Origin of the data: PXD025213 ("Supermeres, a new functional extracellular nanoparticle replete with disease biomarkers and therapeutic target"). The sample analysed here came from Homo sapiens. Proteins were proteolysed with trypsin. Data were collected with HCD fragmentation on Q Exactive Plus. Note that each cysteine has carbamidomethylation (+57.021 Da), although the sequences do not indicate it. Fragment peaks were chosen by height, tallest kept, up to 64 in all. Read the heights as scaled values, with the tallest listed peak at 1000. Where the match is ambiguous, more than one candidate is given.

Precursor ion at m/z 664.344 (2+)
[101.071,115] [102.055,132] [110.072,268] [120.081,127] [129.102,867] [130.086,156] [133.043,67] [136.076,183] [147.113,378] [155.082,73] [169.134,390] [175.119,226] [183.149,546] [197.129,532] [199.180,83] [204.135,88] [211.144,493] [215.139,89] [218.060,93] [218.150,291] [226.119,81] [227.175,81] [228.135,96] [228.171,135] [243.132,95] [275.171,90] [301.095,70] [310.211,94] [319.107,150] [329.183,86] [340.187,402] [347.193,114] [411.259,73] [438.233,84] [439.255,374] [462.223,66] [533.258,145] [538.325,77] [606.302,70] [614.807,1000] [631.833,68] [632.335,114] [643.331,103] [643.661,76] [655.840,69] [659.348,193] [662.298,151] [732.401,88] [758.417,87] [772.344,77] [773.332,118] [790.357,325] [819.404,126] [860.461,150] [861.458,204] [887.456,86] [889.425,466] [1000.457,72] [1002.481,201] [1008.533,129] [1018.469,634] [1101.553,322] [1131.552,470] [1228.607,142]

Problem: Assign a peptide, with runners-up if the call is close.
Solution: VPLEVQEADEAK
ID confidence: very strong

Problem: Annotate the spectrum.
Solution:
101.071 imm(Q)
102.055 imm(E)
129.102 y1-18
130.086 y1-17
147.113 y1
169.134 a2
183.149 internal PL-28
197.129 b2
211.144 internal PL
215.139 internal LE-28
218.150 y2
228.135 internal VQ
243.132 internal LE
310.211 b3
329.183 y3-18
340.187 internal PLE
347.193 y3
411.259 a4
439.255 b4
462.223 y4
533.258 y5
538.325 b5
614.807 y11^2+
662.298 y6
772.344 y7-18
773.332 y7-17
790.357 y7
889.425 y8
1000.457 y9-18
1018.469 y9
1131.552 y10
1228.607 y11

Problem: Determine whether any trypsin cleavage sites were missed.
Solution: None present.

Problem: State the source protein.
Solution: Valine--tRNA ligase (VARS1, P26640), residues 1231 to 1242.

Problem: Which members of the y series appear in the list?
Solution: y1, y2, y3, y4, y5, y6, y7, y8, y9, y10 and y11.

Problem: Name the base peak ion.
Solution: The ion at m/z 614.807 is y11^2+, corresponding to the last 11 residues (PLEVQEADEAK), charge 2+.